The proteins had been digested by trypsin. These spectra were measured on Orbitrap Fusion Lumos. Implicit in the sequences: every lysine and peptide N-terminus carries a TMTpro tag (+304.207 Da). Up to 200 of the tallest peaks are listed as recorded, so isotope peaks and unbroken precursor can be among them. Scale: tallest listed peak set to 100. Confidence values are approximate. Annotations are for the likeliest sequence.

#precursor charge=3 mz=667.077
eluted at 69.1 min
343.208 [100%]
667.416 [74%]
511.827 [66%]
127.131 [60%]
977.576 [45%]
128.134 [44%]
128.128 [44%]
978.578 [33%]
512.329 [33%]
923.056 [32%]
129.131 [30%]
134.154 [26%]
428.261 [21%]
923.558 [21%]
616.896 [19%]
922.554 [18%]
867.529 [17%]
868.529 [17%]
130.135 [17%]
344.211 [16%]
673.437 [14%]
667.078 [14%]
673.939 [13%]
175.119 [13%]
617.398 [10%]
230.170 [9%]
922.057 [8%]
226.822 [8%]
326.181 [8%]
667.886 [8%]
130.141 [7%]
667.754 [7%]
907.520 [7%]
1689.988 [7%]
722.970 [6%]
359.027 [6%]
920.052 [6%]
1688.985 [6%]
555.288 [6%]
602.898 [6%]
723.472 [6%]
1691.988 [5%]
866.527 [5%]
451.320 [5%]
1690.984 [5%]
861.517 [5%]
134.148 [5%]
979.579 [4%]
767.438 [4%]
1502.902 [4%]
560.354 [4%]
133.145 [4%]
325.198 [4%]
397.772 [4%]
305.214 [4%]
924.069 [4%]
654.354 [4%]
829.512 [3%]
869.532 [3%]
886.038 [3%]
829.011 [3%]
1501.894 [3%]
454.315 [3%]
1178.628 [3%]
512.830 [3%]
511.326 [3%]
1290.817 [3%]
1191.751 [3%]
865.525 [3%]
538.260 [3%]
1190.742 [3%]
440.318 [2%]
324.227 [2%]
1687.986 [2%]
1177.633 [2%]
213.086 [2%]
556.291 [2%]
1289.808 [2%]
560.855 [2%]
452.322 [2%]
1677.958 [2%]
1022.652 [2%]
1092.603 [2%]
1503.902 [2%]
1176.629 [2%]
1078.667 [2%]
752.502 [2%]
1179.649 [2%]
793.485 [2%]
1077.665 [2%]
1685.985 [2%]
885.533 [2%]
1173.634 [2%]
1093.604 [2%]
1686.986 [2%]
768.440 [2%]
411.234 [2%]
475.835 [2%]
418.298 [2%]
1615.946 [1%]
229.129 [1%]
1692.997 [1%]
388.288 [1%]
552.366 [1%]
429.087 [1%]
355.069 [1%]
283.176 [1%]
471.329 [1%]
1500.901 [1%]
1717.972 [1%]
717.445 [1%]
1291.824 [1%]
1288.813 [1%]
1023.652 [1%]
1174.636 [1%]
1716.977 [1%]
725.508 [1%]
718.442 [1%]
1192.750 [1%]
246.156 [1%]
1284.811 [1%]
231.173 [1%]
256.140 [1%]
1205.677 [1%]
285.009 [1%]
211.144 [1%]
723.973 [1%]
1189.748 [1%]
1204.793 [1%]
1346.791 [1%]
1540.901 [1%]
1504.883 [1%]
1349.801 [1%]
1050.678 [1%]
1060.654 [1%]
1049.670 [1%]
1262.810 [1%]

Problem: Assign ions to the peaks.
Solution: 175.12 = y1, 246.16 = y2, 343.21 = y3, 555.29 = y5, 654.35 = y6, 767.44 = y7, 977.58 = y9, 1092.60 = y10, 1205.68 = y11, 397.77 = b2²⁺, 454.32 = b3²⁺, 1022.65 = b4, 511.83 = b4²⁺, 560.35 = b5²⁺, 616.90 = b6²⁺, 673.44 = b7²⁺, 722.97 = b8²⁺, 829.01 = b10²⁺, 229.13 = y2-NH3, 325.20 = y3-H2O, 326.18 = y3-NH3, 538.26 = y5-NH3, 667.08 = prec³⁺, 211.14 = internal PI, 213.09 = internal DP, 324.23 = internal PIL, 305.21 = tag ion, 127.13 = reporter ion, 128.13 = reporter ion, 128.13 = reporter ion, 129.13 = reporter ion, 130.14 = reporter ion, 130.14 = reporter ion, 133.15 = reporter ion, 134.15 = reporter ion, 134.15 = reporter ion, 344.21 = y3 13C, 512.33 = b4²⁺ 13C, 512.83 = b4²⁺ 13C2, 556.29 = y5 13C, 560.86 = b5²⁺ 13C, 617.40 = b6²⁺ 13C, 673.94 = b7²⁺ 13C, 723.47 = b8²⁺ 13C, 723.97 = b8²⁺ 13C2, 768.44 = y7 13C, 829.51 = b10²⁺ 13C, 978.58 = y9 13C, 979.58 = y9 13C2, 1023.65 = b4 13C, 1093.60 = y10 13C

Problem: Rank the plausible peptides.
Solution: GKIDPILVPDPAR
Confidence: 99%

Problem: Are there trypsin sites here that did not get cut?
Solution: No cut occurred after K2, so the count is 1.

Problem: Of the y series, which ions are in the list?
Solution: y1, y2, y3, y5, y6, y7, y9, y10 and y11.

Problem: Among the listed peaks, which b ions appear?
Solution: b2, b3, b4, b5, b6, b7, b8 and b10.

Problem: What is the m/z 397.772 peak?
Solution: Peak m/z 397.772 -> b2²⁺: the first 2 residues (GK), charge 2+.